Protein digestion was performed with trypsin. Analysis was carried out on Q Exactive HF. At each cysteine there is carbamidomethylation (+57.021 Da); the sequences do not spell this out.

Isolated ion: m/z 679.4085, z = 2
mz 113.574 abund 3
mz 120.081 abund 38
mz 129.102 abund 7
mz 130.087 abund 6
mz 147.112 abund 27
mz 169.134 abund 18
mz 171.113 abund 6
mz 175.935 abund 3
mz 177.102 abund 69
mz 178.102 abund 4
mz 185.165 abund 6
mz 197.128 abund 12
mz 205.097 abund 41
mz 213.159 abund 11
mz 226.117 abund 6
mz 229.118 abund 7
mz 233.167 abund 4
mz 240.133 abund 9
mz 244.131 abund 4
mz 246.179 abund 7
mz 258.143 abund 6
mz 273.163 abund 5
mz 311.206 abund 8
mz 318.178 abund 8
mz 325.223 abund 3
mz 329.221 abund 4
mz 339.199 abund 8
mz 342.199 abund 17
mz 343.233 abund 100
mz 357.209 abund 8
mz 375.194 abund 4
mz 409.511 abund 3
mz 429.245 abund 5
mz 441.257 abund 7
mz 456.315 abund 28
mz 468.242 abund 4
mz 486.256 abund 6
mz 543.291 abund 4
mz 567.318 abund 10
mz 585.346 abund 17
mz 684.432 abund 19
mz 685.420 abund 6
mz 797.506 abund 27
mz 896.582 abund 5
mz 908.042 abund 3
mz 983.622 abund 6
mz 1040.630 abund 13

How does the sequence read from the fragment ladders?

The neutral mass calculated from the precursor m/z 679.4085 and charge 2+ is 1356.802 Da.

y ladder (C-terminus first), start = water + proton (19.018):
y1 147.112: +128.094 = K
y2 246.179: +99.067 = V
y3 343.233: +97.054 = P
y4 456.315: +113.082 = L/I
y6 684.432: +228.117 = a gap, perhaps D + L/I, or E + V
y7 797.506: +113.074 = L/I
y8 896.582: +99.076 = V
y9 983.622: +87.040 = S
y10 1040.630: +57.008 = G
Intact peptide (MH+) less the final y ion: 317.18 = an unassigned stretch

b ladder, read from the N-terminal end, beginning with a proton (1.007):
b2 205.097: +204.090 = a gap, perhaps F + G
b3 318.178: +113.081 = L/I

Together the steps give <204.090>LGSVL<228.117>LPVK, with each open stretch written as its mass. Each L may be isoleucine.

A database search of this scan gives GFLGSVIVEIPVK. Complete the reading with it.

204.090 Da is GF, whose residues add up to 204.090.
228.117 Da is VE, whose residues add up to 228.111.
Total: 1356.802 Da calculated, 1356.802 Da from the precursor.

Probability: 0.99
Fragment ions: 120.08 (immonium F), 129.10 (y1-H2O), 130.09 (y1-NH3), 147.11 (y1), 169.13 (internal PV-CO), 171.11 (internal LG), 177.10 (a2), 185.17 (internal VI-CO), 197.13 (internal PV), 205.10 (b2), 213.16 (internal VI), 226.12 (internal GSV-H2O), 229.12 (internal VE), 240.13 (internal LGS-H2O), 244.13 (internal GSV), 246.18 (y2), 258.14 (internal LGS), 318.18 (b3), 325.22 (y3-H2O), 342.20 (internal IVE), 343.23 (y3), 456.32 (y4), 543.29 (b6-H2O), 684.43 (y6), 797.51 (y7), 896.58 (y8), 983.62 (y9), 1040.63 (y10)